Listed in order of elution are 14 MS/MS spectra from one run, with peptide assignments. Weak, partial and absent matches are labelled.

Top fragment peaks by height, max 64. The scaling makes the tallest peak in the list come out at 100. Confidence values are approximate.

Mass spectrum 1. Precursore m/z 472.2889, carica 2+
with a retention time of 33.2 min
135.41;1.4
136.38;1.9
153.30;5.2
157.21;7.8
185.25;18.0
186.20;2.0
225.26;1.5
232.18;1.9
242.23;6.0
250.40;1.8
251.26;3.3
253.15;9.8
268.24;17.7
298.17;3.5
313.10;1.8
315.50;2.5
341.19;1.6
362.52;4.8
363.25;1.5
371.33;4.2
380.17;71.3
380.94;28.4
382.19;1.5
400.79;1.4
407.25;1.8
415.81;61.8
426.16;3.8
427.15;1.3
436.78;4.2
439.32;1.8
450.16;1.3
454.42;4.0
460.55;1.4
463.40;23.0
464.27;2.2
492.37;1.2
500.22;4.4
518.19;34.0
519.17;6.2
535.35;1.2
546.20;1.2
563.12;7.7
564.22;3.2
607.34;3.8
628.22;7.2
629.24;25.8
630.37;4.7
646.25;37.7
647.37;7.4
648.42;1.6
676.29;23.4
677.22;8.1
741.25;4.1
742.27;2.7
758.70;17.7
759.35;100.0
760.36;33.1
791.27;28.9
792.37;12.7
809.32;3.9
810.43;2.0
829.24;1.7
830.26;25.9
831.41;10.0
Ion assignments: 268.24: y2 +DK(+6.02) | 518.19: y4 +HL | 646.25: y5 +Q | 759.35: y6 +I | 380.17: y6 2+ | 830.26: y7 +A | 415.81: y7 2+ | 185.25: b2 +IA | 298.17: b3 +I | 426.16: b4 +Q | 563.12: b5 +H | 676.29: b6 +L | 791.27: b7 +D | 500.22: y4-H2O | 628.22: y5-H2O | 629.24: y5-NH3 | 741.25: y6-H2O | 157.21: a2 | 463.40: p-H2O 2+ | 427.15: b4 isotope | 519.17: y4 isotope | 564.22: b5 isotope | 630.37: y5-NH3 isotope | 647.37: y5 isotope | 677.22: b6 isotope | 760.36: y6 isotope | 792.37: b7 isotope | 831.41: y7 isotope
Best match: IAIQHLDK(+6.02)
Match confidence: 0.99

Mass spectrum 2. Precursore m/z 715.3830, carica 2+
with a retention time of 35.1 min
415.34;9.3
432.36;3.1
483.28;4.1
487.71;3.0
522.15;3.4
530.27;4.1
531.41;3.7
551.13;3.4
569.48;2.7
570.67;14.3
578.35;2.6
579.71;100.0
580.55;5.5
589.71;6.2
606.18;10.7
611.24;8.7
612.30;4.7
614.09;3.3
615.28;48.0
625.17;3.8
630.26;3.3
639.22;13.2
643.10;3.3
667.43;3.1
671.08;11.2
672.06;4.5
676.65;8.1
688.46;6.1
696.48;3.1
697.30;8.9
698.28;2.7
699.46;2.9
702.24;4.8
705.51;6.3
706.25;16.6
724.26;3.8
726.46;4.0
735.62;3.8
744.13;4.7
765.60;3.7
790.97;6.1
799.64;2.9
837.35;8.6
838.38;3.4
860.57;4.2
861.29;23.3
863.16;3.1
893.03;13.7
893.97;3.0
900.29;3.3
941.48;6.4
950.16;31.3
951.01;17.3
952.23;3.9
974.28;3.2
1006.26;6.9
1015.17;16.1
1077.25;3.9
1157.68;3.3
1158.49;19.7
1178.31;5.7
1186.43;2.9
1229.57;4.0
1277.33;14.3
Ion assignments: 415.34: y3 +YVK(+6.02) | 530.27: y4 +D | 667.43: y5 +H | 724.26: y6 +G | 861.29: y7 +H | 974.28: y8 +I | 1158.49: y10 +PS | 579.71: y10 2+ | 1229.57: y11 +A | 615.28: y11 2+ | 900.29: b9 | 1015.17: b10 +D | 1178.31: b11 +Y | 1277.33: b12 +V | 639.22: b12 2+ | 570.67: y10-H2O 2+ | 606.18: y11-H2O 2+ | 551.13: b6-H2O
Best match: SLAPSIHGHDYVK(+6.02)
Match confidence: 0.99

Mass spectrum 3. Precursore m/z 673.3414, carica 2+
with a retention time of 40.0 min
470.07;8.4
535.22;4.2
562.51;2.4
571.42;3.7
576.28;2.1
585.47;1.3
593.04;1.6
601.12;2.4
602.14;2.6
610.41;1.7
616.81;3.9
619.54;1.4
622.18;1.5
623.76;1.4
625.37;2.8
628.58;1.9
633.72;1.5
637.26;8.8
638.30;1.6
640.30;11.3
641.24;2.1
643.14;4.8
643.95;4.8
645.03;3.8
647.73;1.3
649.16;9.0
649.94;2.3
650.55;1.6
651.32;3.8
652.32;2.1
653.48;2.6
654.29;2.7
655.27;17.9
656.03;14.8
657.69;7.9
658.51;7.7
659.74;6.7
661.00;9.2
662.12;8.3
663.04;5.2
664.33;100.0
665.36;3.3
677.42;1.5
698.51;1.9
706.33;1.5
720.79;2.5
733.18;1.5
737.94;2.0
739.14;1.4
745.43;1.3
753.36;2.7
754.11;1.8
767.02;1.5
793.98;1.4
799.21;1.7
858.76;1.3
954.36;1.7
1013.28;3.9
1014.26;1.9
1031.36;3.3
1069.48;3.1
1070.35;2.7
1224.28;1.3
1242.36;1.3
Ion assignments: none made
Best match: no confident match

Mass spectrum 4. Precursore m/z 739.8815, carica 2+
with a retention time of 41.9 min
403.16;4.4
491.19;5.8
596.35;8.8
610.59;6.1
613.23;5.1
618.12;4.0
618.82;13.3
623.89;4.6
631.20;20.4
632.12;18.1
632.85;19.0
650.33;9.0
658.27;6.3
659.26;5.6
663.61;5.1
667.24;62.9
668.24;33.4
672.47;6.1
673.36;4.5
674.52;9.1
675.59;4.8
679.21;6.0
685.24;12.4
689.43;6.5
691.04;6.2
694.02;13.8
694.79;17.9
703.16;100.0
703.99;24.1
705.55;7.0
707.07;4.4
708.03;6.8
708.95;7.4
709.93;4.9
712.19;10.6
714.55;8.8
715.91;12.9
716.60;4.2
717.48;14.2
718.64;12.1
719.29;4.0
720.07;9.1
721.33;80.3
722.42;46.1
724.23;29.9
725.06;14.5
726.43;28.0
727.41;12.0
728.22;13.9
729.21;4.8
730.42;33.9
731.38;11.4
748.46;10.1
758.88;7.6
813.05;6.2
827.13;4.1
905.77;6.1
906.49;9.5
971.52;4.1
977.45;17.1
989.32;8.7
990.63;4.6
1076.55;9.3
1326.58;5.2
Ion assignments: 906.49: y7 | 977.45: y8 +A | 1076.55: y9 +V | 618.82: y10 2+ +C(+57.02) | 403.16: b3 +LEC(+57.02) | 971.52: b8 | 1326.58: b11 +QNL | 491.19: y4-NH3 | 674.52: y11-H2O 2+ | 730.42: p-H2O 2+
Best match: LEC(+57.02)VAFNHQNLK(+6.02)
Match confidence: 0.75

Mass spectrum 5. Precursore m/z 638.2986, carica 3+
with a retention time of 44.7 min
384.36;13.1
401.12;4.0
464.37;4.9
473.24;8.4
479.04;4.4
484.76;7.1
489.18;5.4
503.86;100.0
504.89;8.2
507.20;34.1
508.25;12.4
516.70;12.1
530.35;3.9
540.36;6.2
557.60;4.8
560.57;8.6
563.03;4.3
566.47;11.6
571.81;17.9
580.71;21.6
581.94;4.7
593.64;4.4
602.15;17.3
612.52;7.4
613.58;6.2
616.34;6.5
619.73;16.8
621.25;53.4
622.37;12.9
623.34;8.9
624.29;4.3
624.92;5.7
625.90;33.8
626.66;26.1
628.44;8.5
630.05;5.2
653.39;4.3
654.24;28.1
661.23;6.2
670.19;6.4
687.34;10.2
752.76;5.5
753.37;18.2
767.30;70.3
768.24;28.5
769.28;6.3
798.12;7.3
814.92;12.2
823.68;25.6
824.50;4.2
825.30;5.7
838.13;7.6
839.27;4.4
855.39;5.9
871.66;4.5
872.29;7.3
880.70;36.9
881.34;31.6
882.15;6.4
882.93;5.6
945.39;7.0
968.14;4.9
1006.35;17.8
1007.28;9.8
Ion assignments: 540.36: y4 | 654.24: y5 +N | 753.37: y6 +V | 881.34: y7 +Q | 484.76: y8 2+ +S | 670.19: b6 | 798.12: b7 +Q | 945.39: b8 +F | 473.24: b8 2+ | 516.70: b9 2+ +S | 580.71: b10 2+ +Q | 767.30: b13 2+ +VNC(+57.02) | 823.68: b14 2+ +L | 880.70: b15 2+ +N | 571.81: b10-H2O 2+ | 621.25: b11-H2O 2+ | 814.92: b14-H2O 2+ | 882.15: y7 isotope
Best match: GQHMSEQFSQVNC(+57.02)LNK(+6.02)
Match confidence: 0.99

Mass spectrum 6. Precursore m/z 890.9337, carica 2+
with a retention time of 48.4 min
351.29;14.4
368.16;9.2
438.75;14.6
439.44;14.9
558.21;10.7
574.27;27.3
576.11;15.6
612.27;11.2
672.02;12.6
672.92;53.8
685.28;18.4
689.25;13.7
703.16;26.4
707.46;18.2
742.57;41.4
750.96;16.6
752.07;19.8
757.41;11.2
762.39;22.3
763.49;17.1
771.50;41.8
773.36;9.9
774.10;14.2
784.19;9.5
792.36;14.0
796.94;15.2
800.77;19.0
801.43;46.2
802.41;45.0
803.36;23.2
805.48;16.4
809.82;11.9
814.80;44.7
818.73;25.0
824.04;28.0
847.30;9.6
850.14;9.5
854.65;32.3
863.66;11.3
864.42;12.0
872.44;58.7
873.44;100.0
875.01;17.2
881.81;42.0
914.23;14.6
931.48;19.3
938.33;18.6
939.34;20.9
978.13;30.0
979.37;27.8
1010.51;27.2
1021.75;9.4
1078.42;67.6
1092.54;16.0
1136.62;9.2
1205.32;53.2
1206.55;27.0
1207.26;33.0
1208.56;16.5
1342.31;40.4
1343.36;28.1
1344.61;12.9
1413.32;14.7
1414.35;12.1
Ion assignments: 368.16: y3 +QSK(+6.02) | 576.11: y5 +HA | 689.25: y6 +L | 931.48: y8 +QN | 1078.42: y9 +F | 1207.26: y10 +E | 672.92: y11 2+ +H | 574.27: b5 | 703.16: b6 +E | 850.14: b7 +F | 978.13: b8 +Q | 1205.32: b10 +NL | 1342.31: b11 +H | 1413.32: b12 +A | 771.50: b13 2+ +Q | 814.80: b14 2+ +S | 558.21: y5-H2O | 914.23: y8-NH3 | 881.81: p-H2O 2+ | 1343.36: b11 isotope | 1414.35: b12 isotope
Best match: FSAMHEFQNLHAQSK(+6.02)
Match confidence: 0.99

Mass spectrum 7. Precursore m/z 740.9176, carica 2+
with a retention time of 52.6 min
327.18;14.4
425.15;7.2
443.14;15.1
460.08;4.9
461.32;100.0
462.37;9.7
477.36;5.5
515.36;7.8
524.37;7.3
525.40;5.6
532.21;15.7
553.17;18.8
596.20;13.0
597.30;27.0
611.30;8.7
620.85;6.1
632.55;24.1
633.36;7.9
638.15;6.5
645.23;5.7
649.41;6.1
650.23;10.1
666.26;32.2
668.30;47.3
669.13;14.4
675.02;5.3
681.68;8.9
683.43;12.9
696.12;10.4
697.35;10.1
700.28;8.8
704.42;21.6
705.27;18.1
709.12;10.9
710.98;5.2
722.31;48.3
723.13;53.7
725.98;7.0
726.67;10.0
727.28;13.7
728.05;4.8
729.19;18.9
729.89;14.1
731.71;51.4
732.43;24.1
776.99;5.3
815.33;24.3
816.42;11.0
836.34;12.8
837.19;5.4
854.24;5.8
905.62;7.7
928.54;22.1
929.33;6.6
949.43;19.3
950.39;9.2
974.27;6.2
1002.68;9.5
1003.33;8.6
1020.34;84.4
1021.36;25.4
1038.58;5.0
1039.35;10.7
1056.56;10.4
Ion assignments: 461.32: y4 | 532.21: y5 +A | 645.23: y6 +L | 815.33: y8 +GL | 928.54: y9 +L | 1056.56: y10 +Q | 597.30: y11 2+ +H | 683.43: y13 2+ +TA | 425.15: b4 | 553.17: b5 +Q | 666.26: b6 +L | 723.13: b7 +G | 836.34: b8 +L | 949.43: b9 +L | 1020.34: b10 +A | 443.14: y4-H2O | 1038.58: y10-H2O | 731.71: p-H2O 2+ | 462.37: y4 isotope | 816.42: y8 isotope | 837.19: b8 isotope | 950.39: b9 isotope | 1021.36: b10 isotope
Best match: DTAHQLGLLAPPNK(+6.02)
Match confidence: 0.99

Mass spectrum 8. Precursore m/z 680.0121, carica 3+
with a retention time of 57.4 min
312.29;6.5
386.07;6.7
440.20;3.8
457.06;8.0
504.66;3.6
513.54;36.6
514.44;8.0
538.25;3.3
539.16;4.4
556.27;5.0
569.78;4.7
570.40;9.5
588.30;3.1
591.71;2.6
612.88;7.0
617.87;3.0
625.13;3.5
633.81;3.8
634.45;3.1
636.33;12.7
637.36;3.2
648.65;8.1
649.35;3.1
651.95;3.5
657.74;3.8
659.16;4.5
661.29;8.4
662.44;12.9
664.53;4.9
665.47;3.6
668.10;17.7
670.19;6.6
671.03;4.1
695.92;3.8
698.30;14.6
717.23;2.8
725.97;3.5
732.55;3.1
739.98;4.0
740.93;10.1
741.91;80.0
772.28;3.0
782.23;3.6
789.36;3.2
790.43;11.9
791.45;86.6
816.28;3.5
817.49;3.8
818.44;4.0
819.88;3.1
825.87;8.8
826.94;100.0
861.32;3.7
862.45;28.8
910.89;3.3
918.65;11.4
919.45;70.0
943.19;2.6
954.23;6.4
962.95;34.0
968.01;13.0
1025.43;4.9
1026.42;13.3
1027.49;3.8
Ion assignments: 588.30: y4 | 772.28: y6 +LA | 648.65: y11 2+ | 698.30: y12 2+ +V | 741.91: y13 2+ +S | 791.45: y14 2+ +V | 826.94: y15 2+ +A | 862.45: y16 2+ +A | 919.45: y17 2+ +N | 962.95: y18 2+ +S | 386.07: b4 | 457.06: b5 +A | 556.27: b6 +V | 633.81: b13 2+ | 725.97: b15 2+ +LA | 570.40: y4-H2O | 440.20: b5-NH3 | 538.25: b6-H2O
Best match: ISNAAVSVNDHSALAQFC(+57.02)K(+6.02)
Match confidence: 0.99

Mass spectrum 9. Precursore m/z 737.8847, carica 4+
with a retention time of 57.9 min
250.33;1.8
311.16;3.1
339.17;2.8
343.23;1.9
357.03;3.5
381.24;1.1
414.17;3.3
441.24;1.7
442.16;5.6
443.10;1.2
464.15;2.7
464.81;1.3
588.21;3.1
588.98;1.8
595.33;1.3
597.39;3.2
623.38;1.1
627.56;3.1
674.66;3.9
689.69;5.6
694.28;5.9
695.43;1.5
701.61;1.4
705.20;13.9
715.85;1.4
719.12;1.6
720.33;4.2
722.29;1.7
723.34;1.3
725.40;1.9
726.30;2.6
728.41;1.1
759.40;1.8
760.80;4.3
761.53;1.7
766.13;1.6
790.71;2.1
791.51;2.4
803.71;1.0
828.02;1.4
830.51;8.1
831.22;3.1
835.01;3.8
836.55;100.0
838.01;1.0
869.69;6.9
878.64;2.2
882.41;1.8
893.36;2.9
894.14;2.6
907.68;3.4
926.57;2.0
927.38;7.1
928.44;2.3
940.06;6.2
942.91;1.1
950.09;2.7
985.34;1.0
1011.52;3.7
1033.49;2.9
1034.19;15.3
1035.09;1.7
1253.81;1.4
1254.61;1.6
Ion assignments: 830.51: y7 | 927.38: y8 +P | 597.39: y10 2+ +EH | 760.80: y13 2+ +PTE | 950.09: y16 2+ +IMK(+6.02) | 1034.19: y18 2+ +PA | 836.55: y22 3+ | 907.68: y24 3+ +NV | 442.16: b4 | 878.64: b16 2+ | 1011.52: b18 2+ +EH | 1033.49: b10-NH3 | 414.17: a4 | 443.10: b4 isotope | 928.44: y8 isotope
Best match: MPNVPNTQPAIMK(+6.02)PTEEHPAYTQITK(+6.02)
Match confidence: 0.99

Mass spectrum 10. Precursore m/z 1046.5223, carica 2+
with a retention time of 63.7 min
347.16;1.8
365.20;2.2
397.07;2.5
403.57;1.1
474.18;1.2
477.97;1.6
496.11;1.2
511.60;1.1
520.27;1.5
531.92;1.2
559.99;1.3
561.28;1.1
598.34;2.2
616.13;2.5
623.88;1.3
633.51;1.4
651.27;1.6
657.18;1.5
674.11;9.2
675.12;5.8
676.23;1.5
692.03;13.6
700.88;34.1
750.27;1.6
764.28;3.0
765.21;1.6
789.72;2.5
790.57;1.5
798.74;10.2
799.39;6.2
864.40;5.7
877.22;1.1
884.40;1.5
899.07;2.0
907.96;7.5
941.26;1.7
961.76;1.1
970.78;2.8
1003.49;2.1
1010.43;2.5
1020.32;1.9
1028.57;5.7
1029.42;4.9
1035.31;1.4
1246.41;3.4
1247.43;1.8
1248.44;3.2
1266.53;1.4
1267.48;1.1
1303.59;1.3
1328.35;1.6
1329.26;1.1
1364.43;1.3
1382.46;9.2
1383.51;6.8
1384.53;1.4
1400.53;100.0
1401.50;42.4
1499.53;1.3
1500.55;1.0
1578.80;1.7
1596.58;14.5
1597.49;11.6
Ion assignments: 764.28: y6 | 1246.41: y11 | 1400.53: y13 +PG | 700.88: y13 2+ | 1596.58: y15 +PV | 798.74: y15 2+ | 864.40: y16 2+ +M | 907.96: y17 2+ +S | 365.20: b3 +YNS | 692.03: b6 +MPV | 1382.46: y13-H2O | 789.72: y15-H2O 2+ | 674.11: b6-H2O | 765.21: y6 isotope | 1247.43: y11 isotope | 1401.50: y13 isotope | 1597.49: y15 isotope
Best match: YNSMPVPGPNGTILMETHK(+6.02)
Match confidence: 0.99

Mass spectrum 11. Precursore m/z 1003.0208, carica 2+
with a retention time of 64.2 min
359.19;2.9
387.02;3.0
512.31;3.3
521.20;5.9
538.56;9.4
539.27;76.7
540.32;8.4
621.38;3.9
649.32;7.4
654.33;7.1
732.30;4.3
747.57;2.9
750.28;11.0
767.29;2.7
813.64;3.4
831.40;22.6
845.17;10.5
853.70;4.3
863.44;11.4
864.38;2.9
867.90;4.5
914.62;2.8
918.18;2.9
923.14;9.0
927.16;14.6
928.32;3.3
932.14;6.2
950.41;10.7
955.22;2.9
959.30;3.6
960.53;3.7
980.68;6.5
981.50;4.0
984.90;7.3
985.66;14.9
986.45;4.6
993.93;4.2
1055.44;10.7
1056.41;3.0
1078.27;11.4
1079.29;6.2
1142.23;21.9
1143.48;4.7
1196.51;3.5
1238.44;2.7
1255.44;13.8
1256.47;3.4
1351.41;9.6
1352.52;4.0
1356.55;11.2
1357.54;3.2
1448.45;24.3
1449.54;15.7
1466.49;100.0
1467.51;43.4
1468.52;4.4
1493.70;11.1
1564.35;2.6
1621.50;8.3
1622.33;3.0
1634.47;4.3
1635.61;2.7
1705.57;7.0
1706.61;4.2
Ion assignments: 539.27: y5 | 654.33: y6 +D | 767.29: y7 +L | 927.16: y8 +C(+57.02) | 1055.44: y10 +GA | 1142.23: y11 +S | 1255.44: y12 +L | 1356.55: y13 +T | 1493.70: y14 +H | 1621.50: y16 +GA | 867.90: y17 2+ +I | 512.31: b6 | 649.32: b7 +H | 750.28: b8 +T | 863.44: b9 +L | 950.41: b10 +S | 1078.27: b12 +GA | 1351.41: b14 +C(+57.02)L | 1466.49: b15 +D | 1634.47: b17 +PA | 1705.57: b18 +A | 521.20: y5-H2O | 732.30: b8-H2O | 845.17: b9-H2O | 1448.45: b15-H2O | 621.38: a7 | 993.93: p-H2O 2+ | 540.32: y5 isotope | 864.38: b9 isotope | 928.32: y8 isotope | 1056.41: y10 isotope | 1079.29: b12 isotope | 1256.47: y12 isotope | 1352.52: b14 isotope | 1357.54: y13 isotope | 1467.51: b15 isotope | 1622.33: y16 isotope | 1635.61: b17 isotope | 1706.61: b18 isotope
Best match: AAQIGAHTLSGAC(+57.02)LDPAAFK(+6.02)
Match confidence: 0.99

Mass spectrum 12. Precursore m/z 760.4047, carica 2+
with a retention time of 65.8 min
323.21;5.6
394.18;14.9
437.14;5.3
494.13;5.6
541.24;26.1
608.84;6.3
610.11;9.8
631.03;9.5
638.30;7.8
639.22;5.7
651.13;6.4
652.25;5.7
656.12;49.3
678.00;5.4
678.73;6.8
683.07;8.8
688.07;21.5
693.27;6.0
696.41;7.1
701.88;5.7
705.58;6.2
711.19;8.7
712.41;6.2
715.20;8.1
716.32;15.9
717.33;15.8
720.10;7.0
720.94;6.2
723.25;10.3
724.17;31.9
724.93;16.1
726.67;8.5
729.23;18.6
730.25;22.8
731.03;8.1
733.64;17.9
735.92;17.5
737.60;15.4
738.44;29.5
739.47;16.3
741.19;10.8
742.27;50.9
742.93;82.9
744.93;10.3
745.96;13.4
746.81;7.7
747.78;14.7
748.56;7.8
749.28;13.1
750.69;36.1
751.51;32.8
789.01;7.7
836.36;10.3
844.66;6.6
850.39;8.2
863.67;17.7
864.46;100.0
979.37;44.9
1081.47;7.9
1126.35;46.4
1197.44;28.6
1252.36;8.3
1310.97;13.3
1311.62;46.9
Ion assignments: 494.13: y4 | 864.46: y8 | 979.37: y9 +D | 1126.35: y10 +F | 1197.44: y11 +A | 1311.62: y12 +N | 323.21: b3 +AHN | 394.18: b4 +A | 541.24: b5 +F | 656.12: b6 +D | 1252.36: b12 | 749.28: y7-H2O | 638.30: b6-H2O
Best match: AHNAFDPSSVLLSR(+6.02)
Match confidence: 0.99

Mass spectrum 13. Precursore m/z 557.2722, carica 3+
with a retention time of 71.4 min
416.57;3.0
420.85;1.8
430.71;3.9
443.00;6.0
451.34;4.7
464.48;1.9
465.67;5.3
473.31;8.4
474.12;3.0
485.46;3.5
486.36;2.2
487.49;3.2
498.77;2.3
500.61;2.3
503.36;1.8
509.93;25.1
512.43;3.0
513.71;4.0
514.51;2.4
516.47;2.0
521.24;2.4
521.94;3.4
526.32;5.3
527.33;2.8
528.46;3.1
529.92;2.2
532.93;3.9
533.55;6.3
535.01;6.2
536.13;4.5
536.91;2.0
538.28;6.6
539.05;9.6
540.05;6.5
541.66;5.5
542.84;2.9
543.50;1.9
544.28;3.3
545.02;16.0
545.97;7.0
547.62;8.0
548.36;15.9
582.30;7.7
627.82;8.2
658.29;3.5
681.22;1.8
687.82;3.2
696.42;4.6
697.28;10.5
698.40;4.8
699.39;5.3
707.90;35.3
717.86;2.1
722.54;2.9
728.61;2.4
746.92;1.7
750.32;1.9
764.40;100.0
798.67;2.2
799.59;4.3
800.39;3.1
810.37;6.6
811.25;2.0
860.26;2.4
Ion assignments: 451.34: y4 | 582.30: y5 +M | 697.28: y6 +D | 810.37: y7 +I | 627.82: y10 2+ +HFC(+57.02) | 707.90: y11 2+ +C(+57.02) | 764.40: y12 2+ +L | 509.93: y12 3+ | 860.26: b7 | 545.02: b9 2+ +ID | 698.40: y6 isotope | 811.25: y7 isotope
Best match: AALC(+57.02)HFC(+57.02)IDMLNAK(+6.02)
Match confidence: 0.99

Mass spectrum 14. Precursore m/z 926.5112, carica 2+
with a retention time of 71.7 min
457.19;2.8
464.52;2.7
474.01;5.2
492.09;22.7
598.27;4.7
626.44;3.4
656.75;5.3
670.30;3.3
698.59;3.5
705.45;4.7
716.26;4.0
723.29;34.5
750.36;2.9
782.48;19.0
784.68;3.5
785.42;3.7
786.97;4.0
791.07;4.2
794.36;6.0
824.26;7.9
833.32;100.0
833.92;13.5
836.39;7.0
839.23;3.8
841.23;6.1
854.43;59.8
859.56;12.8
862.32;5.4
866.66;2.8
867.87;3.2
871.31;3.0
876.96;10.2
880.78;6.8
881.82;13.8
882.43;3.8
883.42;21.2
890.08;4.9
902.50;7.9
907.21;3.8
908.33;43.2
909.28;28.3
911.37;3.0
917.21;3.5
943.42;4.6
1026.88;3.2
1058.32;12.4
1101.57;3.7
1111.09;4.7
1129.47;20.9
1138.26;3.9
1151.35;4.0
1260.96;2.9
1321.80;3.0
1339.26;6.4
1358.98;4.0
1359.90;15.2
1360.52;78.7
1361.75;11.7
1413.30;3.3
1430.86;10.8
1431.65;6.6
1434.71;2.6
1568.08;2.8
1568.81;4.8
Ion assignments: 723.29: y6 | 794.36: y7 +A | 1360.52: y12 | 716.26: y13 2+ +A | 1568.81: y14 +H | 833.32: y15 2+ +P | 876.96: y16 2+ +S | 492.09: b5 | 1058.32: b10 | 1129.47: b11 +A | 474.01: b5-H2O | 1434.71: b14-H2O
Best match: VSPHAPLQDLAPIIC(+57.02)SK(+6.02)
Match confidence: 0.98

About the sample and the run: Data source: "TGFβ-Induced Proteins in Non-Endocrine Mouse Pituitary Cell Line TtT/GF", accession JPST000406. The biological material was derived from Mus musculus. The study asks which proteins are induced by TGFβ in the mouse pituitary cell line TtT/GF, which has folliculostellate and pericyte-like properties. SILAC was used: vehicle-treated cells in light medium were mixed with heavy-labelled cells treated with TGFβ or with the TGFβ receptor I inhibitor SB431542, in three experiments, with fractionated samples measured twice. Recorded for this sample: strain: TtT/GF; material: cultured cells; silac mix: vehicle (light) and SB431542 TGFβ receptor I inhibitor (heavy); fraction: fraction 15. The digestion used trypsin. Acquired on LTQ Orbitrap. Fragment tolerance: 0.5 m/z.